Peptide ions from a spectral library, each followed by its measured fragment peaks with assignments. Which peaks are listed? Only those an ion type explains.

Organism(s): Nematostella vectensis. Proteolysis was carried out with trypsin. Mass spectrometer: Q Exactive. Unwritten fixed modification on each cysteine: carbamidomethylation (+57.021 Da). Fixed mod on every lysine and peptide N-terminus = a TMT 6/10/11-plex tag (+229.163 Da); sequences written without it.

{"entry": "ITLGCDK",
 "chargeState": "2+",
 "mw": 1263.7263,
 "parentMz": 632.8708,
 "mass": [230.169, 315.258, 343.253, 376.274, 444.300, 491.300, 557.385, 708.352, 774.434, 821.434, 905.452, 922.481],
 "RelativeIntensity": [999, 201, 227, 468, 30, 49, 15, 42, 16, 17, 102, 155],
 "label": ["whole tag", "a1", "b1", "y1", "b2", "y2", "b3", "y4", "b5", "y5", "y6-NH3", "y6"]}
Assignment confidence: almost certain

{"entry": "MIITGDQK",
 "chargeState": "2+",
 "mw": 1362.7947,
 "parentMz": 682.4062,
 "mass": [230.169, 333.215, 361.209, 376.275, 446.299, 474.294, 487.306, 504.333, 587.377, 619.359, 676.382, 688.423, 777.428, 860.472, 890.511, 988.526, 1003.594],
 "RelativeIntensity": [999, 86, 233, 191, 47, 178, 32, 250, 115, 28, 60, 41, 147, 135, 86, 29, 77],
 "label": ["whole tag", "a1", "b1", "y1", "a2", "b2", "y2-NH3", "y2", "b3", "y3", "y4", "b4", "y5", "b6", "y6", "b7", "y7"]}
Assignment confidence: almost certain

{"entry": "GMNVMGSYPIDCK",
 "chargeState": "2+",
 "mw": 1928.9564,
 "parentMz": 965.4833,
 "mass": [133.043, 136.075, 230.169, 259.196, 326.170, 376.275, 390.236, 418.231, 504.278, 532.273, 536.305, 603.346, 631.341, 651.331, 734.386, 762.381, 819.402, 861.467, 888.424, 906.433, 1024.533, 1041.501, 1051.485, 1069.497, 1111.564, 1168.582, 1279.632, 1299.625, 1394.660, 1398.688],
 "RelativeIntensity": [74, 251, 999, 44, 44, 290, 145, 168, 81, 475, 826, 310, 404, 194, 54, 245, 175, 619, 65, 335, 128, 173, 119, 268, 59, 206, 46, 174, 208, 43],
 "label": ["C(cam) immonium", "Y immonium", "whole tag", "a1", "int. PID", "y1", "a2", "b2", "a3", "b3", "y2", "a4", "b4", "y3", "a5", "b5", "b6", "y5", "b7-H2O", "b7", "y6", "a8", "b8-H2O", "b8", "y7", "y8", "b10", "y9", "b11", "y10"]}
Assignment confidence: almost certain